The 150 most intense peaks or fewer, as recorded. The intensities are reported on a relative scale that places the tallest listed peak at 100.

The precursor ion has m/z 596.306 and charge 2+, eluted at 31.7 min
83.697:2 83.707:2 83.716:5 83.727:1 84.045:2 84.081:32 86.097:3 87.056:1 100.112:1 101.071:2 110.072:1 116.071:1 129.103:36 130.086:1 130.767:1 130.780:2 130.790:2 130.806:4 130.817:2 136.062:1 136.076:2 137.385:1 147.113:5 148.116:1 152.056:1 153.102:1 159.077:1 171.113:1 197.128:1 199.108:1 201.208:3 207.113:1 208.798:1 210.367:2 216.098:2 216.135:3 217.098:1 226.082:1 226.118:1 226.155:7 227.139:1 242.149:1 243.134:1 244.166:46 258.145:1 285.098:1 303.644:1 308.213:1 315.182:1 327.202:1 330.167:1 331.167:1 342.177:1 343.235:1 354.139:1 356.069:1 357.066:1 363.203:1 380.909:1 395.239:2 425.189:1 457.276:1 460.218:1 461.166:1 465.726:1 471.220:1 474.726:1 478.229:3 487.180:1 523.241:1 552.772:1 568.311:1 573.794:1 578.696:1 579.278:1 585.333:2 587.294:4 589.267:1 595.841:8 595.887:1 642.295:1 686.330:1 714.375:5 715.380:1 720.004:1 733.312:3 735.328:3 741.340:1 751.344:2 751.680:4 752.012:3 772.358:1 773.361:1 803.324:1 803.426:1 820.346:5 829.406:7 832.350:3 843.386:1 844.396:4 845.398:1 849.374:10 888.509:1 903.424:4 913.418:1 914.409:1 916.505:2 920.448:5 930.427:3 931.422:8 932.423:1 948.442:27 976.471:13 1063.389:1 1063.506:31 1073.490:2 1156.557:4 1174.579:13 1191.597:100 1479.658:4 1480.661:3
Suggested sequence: KSFDEQNVPK
How sure: 0.99
Calculated mass: 1190.5932 Da
Intensity explained: 73%
From protein: Supervillin (SVIL, O95425)
Position in protein: 706-715
Measured neutral mass: 1190.597 Da
Peak identities: imm E-H2O = 84.05, imm K-NH3 = 84.08, imm N = 87.06, imm Q = 101.07, y1-H2O = 129.10, y1-NH3 = 130.09, y1 = 147.11, y1 13C = 148.12, b2-NH3 = 199.11, b2 = 216.14, y2-H2O = 226.16, y2-NH3 = 227.14, y2 = 244.17, int QNV = 342.18, y3 = 343.24, b3 = 363.20, b7++ = 425.19, y4 = 457.28, b4-H2O = 460.22, int EQNV = 471.22, b8++ = 474.73, b4 = 478.23, int DEQN = 487.18, y5-NH3 = 568.31, y5 = 585.33, parent-H2O++ = 587.29, b5-H2O = 589.27, y6 = 714.38, y6 13C = 715.38, b6 = 735.33, y7 = 829.41, b7-NH3 = 832.35, b7 = 849.37, a8 = 920.45, b8-H2O = 930.43, b8-NH3 = 931.42, b8-NH3 13C = 932.42, b8 = 948.44, y8 = 976.47, y9 = 1063.51, parent = 1191.60

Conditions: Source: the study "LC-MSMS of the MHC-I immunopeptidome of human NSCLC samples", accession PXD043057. organism=Homo sapiens. Sample details: material: lung tumor tissue; clinical group: non-small cell lung carcinoma; extract: MHC class I immunoprecipitation (W6/32), eluted peptides. Note that the peptides were measured with no protease digestion. Recorded on orbitrap.